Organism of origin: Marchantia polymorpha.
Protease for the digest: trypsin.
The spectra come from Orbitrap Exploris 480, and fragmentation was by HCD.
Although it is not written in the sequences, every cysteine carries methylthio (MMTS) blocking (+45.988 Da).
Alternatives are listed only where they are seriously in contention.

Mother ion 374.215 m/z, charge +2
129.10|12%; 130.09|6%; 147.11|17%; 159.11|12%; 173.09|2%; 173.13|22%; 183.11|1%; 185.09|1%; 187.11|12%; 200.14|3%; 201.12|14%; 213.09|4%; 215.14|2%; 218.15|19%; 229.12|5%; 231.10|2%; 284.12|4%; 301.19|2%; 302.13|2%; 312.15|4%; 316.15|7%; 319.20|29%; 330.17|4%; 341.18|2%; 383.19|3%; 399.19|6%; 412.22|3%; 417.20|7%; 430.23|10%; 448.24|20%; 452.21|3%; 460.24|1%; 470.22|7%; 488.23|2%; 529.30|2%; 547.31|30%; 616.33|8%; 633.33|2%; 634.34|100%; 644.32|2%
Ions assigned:
| m/z | ion |
|---|---|
| 129.10 | y1-H2O |
| 130.09 | y1-NH3 |
| 147.11 | y1 |
| 159.11 | internal SV-CO |
| 173.09 | internal TA |
| 173.13 | a2 |
| 183.11 | b2-H2O |
| 187.11 | internal SV |
| 200.14 | y2-H2O |
| 201.12 | b2 |
| 213.09 | internal ET-H2O |
| 218.15 | y2 |
| 229.12 | internal VE |
| 231.10 | internal ET |
| 284.12 | internal ETA-H2O |
| 301.19 | y3-H2O |
| 302.13 | internal ETA |
| 312.15 | internal VET-H2O |
| 316.15 | internal SVE |
| 319.20 | y3 |
| 330.17 | internal VET |
| 417.20 | internal SVET |
| 430.23 | y4-H2O |
| 448.24 | y4 |
| 529.30 | y5-H2O |
| 547.31 | y5 |
| 616.33 | y6-H2O |
| 634.34 | y6 |
Candidate peptides:
* ISVETAK [0.99]
PTMs: none
Chemical formula: C32H58N8O12
Monoisotopic mass: 746.4174 Da
Backbone bonds with an ion: 6 of 6
Protein: CCHC-type domain-containing protein (Mp_3g05940, A0AAF6AXV5)
Position in protein: 255-261
Protein's organism: Marchantia polymorpha
Neutral mass: 746.415 Da
Order not fixed by the main ion series: none